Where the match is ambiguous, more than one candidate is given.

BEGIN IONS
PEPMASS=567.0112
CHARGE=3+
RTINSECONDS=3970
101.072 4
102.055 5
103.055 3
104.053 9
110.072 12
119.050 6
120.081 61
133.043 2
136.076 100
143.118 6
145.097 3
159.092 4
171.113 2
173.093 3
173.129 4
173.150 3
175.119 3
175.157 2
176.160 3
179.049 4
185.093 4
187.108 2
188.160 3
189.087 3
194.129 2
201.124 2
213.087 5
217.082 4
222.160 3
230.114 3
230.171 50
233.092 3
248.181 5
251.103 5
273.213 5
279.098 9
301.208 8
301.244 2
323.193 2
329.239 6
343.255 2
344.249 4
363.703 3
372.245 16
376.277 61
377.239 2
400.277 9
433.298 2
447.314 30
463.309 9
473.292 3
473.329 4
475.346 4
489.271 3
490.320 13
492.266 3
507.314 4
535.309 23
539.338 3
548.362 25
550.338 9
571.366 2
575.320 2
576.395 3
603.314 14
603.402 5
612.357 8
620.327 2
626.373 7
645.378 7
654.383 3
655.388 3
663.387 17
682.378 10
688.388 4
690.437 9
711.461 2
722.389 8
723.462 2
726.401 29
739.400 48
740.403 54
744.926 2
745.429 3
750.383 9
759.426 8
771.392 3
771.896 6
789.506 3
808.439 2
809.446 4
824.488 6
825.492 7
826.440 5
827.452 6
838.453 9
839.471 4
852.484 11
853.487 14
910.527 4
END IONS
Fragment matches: {"376.277": "y1 +K(+229.16)", "490.320": "y2 +N", "603.402": "y3 +L", "690.437": "y4 +S", "789.506": "y5 +V", "400.277": "b2 +(+229.16)-GL", "612.357": "b4 +PD", "726.401": "b5 +N", "910.527": "b7 +IA", "473.292": "y2-NH3", "230.171": "tag ion"}
Possible peptides:
1) (+229.16)-GLPDNIAVSLNK(+229.16), probability 0.99
Chemical formula: C70[13C]8H133N17[15N]2O22
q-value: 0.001
Precursor neutral mass: 1698.012 Da
Stretches of unproven order: G1-L2, P3-D4, I6-A7
Likely interfering peptide: (+229.16)-VC(+57.02)NFLPDSYK(+229.16), charge 3, m/z 567.64; its peaks: b2 489.271, y2 539.338, b3 603.314, y3 626.373, b4 750.383, y5 838.453

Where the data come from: organism=Oreochromis niloticus niloticus. Enzyme: trypsin. Instrument: Q Exactive; fragmentation: HCD.